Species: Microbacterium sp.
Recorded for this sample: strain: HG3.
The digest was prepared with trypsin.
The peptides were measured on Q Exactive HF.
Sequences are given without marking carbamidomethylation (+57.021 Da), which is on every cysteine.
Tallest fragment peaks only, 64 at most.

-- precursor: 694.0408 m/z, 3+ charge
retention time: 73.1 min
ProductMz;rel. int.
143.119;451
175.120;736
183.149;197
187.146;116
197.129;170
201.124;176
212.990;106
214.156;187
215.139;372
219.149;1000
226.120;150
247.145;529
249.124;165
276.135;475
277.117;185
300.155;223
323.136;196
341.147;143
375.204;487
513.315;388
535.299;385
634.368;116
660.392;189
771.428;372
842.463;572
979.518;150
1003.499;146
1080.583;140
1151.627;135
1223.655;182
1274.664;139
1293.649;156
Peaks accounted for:
y1: 175.120
a2: 219.149
b2: 247.145
internal FQ: 276.135
internal DIA: 300.155
b3: 375.204
y5: 535.299
y6: 634.368
y7: 771.428
y8: 842.463
y9: 979.518
y10: 1080.583
y11: 1151.627
Best candidate: VFQIDIAAAATHAHVGGFVR - 99%
Modifications: none
Calculated mass: 2079.1014 Da
Matched intensity: 58%
Neutral mass: 2079.101 Da
Residues whose order the peaks leave open: V1-F2, I4-A9, G16-V19